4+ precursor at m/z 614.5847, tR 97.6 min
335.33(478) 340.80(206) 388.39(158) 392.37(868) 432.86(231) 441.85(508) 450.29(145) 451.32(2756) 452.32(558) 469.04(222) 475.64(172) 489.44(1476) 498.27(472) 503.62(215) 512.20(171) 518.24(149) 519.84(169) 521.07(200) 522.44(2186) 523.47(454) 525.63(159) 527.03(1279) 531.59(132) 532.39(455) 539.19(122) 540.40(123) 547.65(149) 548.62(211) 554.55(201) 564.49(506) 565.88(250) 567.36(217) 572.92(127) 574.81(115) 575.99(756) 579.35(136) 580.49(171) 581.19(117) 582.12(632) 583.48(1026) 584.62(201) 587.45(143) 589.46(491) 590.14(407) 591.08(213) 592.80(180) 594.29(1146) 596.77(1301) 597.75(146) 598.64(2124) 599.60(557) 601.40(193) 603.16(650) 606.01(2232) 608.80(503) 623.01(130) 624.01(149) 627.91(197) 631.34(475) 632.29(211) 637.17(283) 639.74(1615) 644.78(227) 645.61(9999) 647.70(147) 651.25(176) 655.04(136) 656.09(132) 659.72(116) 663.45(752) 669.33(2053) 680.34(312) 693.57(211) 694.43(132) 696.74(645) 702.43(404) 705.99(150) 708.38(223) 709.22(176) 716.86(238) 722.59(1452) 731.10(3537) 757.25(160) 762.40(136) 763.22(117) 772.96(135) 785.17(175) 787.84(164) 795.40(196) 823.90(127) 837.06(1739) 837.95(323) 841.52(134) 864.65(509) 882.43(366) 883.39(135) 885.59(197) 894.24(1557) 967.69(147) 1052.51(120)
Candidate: [TMTpro]-DFIDSLGLLHEQNM[Oxidation]AK[TMTpro] [99%]
Chemical formula: C96[13C]14H177N23[15N]4O33S; Mass error: +0.9 ppm; Bond coverage: 12 of 15; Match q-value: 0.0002; Protein: Eukaryotic translation initiation factor 3 subunit M (EIF3M, Q7L2H7); Location: 261-276; Organism: Homo sapiens; Precursor neutral mass: 2454.310 Da; Stretches of unproven order: D1-F2, D4-S5, E11-Q12
Identified fragments: y4^2 or a1 392.37, y1 451.32, y1 isotope 452.32, y2 522.44, y2 isotope 523.47, b7^2 527.03, b2 567.36, b8^2 583.48, b9^2 639.74, y8^2 645.61, y3 669.33, b3 680.34, y9^2 702.43, b10^2 708.38, y10^2 731.10, b12^2 837.06, b5 882.43, b5 isotope 883.39, b13^2 894.24

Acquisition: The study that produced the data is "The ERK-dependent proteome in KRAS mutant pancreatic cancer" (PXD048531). Material from Homo sapiens was analysed. Experimental condition: material: cultured cells; health: pancreatic ductal adenocarcinoma (KRAS mutant); extract: total peptides (global proteome); multiplexed conditions: SCH772984 1 uM vs vehicle (DMSO), 1 h and 24 h; fraction: 8. The digesting enzyme was trypsin. Note that the data were acquired on Orbitrap Fusion Lumos with CID fragmentation. Low-resolution MS/MS; allow 0.5 m/z on fragment masses.